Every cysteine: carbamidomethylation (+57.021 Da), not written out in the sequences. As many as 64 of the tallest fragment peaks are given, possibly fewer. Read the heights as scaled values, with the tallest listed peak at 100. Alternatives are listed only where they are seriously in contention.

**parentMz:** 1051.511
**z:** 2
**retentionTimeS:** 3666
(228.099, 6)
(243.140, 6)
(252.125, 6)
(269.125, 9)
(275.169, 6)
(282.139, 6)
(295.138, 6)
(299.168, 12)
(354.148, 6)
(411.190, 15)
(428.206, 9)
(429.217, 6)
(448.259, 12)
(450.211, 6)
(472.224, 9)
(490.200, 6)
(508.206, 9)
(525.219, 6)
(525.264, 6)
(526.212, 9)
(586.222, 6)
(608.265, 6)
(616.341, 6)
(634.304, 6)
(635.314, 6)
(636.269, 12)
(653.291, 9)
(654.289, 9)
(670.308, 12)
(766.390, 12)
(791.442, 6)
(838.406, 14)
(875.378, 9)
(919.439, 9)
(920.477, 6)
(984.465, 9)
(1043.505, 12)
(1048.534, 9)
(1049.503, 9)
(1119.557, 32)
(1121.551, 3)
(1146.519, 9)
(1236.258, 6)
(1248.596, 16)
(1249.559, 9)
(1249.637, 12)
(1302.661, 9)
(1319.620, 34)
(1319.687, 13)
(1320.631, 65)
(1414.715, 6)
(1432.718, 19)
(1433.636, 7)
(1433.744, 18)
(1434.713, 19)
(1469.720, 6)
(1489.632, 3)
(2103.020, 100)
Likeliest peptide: ANLENQIAEAEERGEMAVK, high
Modifications: none
Formula: C86H144N26O33S
Monoisotopic mass: 2101.0110 Da
Intensity explained: 26%
Bonds covered: 7 of 18
Measured neutral mass: 2101.007 Da
Order taken from the database: A1-L3, N5-Q6, A10-E15, M16-K19
Explained peaks: b3-NH3 282.139; b3 299.168; b4-NH3 411.190; b4 428.206; y4 448.259; b6-NH3 653.291; b6 670.308; y10 1119.557; y11 1248.596; y12 1319.620; y13-H2O 1414.715; y13 1432.718

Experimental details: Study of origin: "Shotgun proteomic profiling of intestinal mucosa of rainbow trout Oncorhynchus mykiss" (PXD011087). Source organism: Oncorhynchus mykiss. Recorded for this sample: material: posterior intestinal mucosa; treatment: Yersinia ruckeri biotype 1 (CSF007-82) bath exposure; time: 3 days post exposure; extract: FASP tryptic digest. The peptides come from proteins digested with trypsin. Tandem mass spectra were obtained on TripleTOF 5600.